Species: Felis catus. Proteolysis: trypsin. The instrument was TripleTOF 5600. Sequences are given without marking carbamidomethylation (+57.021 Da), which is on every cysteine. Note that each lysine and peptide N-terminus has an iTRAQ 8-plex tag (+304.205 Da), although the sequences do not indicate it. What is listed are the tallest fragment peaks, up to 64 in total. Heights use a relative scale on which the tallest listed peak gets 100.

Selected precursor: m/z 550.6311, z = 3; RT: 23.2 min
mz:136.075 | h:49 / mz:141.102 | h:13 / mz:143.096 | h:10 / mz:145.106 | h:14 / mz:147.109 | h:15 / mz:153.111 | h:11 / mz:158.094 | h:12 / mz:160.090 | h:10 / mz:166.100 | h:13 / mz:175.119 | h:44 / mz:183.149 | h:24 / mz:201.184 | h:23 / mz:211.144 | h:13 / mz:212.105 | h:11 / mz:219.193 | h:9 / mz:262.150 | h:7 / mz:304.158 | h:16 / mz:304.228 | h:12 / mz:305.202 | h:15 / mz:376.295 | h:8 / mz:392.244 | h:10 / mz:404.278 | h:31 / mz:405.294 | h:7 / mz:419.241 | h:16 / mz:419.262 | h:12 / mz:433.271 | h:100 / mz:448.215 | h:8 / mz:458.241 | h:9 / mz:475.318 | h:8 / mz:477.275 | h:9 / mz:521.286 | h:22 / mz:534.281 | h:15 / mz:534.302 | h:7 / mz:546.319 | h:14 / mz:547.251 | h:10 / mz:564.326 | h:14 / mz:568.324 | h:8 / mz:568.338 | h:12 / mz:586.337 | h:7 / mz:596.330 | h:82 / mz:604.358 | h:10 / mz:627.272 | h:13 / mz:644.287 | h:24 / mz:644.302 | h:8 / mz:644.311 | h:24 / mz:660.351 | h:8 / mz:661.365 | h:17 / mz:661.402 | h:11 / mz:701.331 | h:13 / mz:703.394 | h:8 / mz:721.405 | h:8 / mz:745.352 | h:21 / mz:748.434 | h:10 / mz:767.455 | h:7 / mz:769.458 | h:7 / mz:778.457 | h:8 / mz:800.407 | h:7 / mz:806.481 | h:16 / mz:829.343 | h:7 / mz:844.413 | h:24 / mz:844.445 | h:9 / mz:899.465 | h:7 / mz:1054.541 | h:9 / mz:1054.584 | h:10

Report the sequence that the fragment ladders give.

The precursor's neutral mass is 1648.871 Da, given m/z 550.6311 and charge 3+.

Here is the y series, read from the C-terminus and starting from water plus a proton (19.018):
y1 175.119: +156.101 = R
y2 304.158: +129.039 = E
y4 547.251: +243.093 = a gap that may be D + Q, or E + N, or G + W (this step gives no order)
y5 644.302: +97.051 = P
y6 745.352: +101.050 = T
y7 844.413: +99.061 = V
y9 1054.541: +210.128 = a gap that may be L/I + P (this step gives no order)
Taking the last y ion from MH+ leaves 595.34 = a gap that may be Q + Y, after taking off the terminal +304.21 (this step gives no order)

From a start of one proton (1.007), the b ions read from the N-terminal end:
b1 433.271: +432.264 = Q with the terminal +304.21
b2 596.330: +163.059 = Y
b4 806.481: +210.151 = a gap that may be L/I + P (this step gives no order)

From these steps alone: QY[210.151 Da]VTP[243.093 Da]ER.

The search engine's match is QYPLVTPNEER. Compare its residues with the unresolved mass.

Gap 210.151 -> PL (210.137)
Gap 243.093 -> NE (243.086)
Whole peptide: calculated 1648.873 Da, measured 1648.871.

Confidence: 99%
Peak annotations:
y_1	175.119
y_2	304.158
y_4	547.251
y_5	644.302
y_6	745.352
y_7	844.413
y_9	1054.541
b_1	433.271
b_2	596.330
b_4	806.481
y_1-17	158.094
y_5-17	627.272
a_2	568.338
internal PL-28	183.149
internal PL	211.144
internal PN	212.105
imm(Y)	136.075